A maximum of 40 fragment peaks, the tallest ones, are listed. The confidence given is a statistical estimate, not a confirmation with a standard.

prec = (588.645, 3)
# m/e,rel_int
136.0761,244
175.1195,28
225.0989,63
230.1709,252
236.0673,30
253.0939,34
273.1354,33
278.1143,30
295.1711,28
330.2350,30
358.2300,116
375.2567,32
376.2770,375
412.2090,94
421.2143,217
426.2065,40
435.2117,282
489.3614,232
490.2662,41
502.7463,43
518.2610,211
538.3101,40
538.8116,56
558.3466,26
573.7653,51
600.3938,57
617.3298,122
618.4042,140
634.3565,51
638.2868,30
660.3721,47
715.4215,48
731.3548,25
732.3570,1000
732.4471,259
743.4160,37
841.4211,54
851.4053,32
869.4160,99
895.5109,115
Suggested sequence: [TMT6plex]-QC[Carbamidomethyl]VDHYNEIK[TMT6plex] - 0.99
Chemical formula: C71[13C]8H124N18[15N]2O23S; Explained intensity: 83%; Cleavages seen: 9 of 9; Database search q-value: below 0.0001; Source protein: NADH dehydrogenase [ubiquinone] 1 alpha subcomplex subunit 10, mitochondrial (Ndufa10, Q99LC3); Location: 182-191; Taxon: Mus musculus; Precursor neutral mass: 1762.913 Da; Order not fixed by the main ion series: none
Fragment annotation:
* 136.08 = imm(Y)
* 225.10 = internal DH-CO
* 230.17 = cleaved tag
* 253.09 = internal DH
* 278.11 = internal YN
* 330.24 = a1
* 358.23 = b1
* 376.28 = y1
* 426.21 = b5-H2O^2
* 435.21 = b5^2
* 489.36 = y2
* 490.27 = a2
* 518.26 = b2
* 573.77 = b7^2
* 600.39 = y3-H2O
* 617.33 = b3
* 618.40 = y3
* 638.29 = b8^2
* 715.42 = y4-NH3
* 732.36 = b4
* 732.45 = y4
* 841.42 = a5
* 851.41 = b5-H2O
* 869.42 = b5
* 895.51 = y5

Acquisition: In terms of species, the sample is from Mus musculus. Sample details: material: spinal cord, Triton X-100 insoluble fraction; extract: 0.5% Triton X-100 insoluble fraction. The peptides come from proteins digested with trypsin. Spectra from Orbitrap Fusion Lumos.